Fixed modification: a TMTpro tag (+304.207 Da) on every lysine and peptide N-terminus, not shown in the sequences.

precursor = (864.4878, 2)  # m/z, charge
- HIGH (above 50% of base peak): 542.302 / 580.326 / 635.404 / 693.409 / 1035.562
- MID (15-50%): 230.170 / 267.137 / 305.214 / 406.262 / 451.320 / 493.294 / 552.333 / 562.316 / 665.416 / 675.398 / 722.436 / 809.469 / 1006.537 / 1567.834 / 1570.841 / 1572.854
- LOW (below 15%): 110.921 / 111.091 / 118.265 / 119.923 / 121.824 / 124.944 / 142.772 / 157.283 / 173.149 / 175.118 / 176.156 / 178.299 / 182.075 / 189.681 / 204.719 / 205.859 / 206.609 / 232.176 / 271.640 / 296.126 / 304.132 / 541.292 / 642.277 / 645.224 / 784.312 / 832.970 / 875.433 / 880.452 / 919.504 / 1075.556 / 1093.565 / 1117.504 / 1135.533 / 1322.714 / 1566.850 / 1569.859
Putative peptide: TSSLPESSPSK - near certain
Modifications: only the fixed ones
Calculated monoisotopic mass: 1726.9598 Da
Backbone bonds with an ion: 8 of 10
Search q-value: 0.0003
Protein: LIM domain and actin-binding protein 1 (Lima1, Q9ERG0)
Location: 365-375
Ion assignments:
mz,ion
305.214,intact tag
406.262,b1
451.320,y1
493.294,b2
552.333,a3
562.316,b3-H2O
580.326,b3
635.404,y3
665.416,a4
675.398,b4-H2O
693.409,b4
722.436,y4
809.469,y5
919.504,b6
1006.537,b7
1035.562,y7
1075.556,b8-H2O
1093.565,b8
1322.714,y10

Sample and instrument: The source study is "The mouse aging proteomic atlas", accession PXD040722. Sampled organism(s): Mus musculus. Experimental condition: strain: C57BL/6J; genotype: wild type; mixed in run: ages 6, 15, 24 and 30 months. The proteins were cleaved with trypsin. These spectra were measured on Orbitrap Fusion Lumos.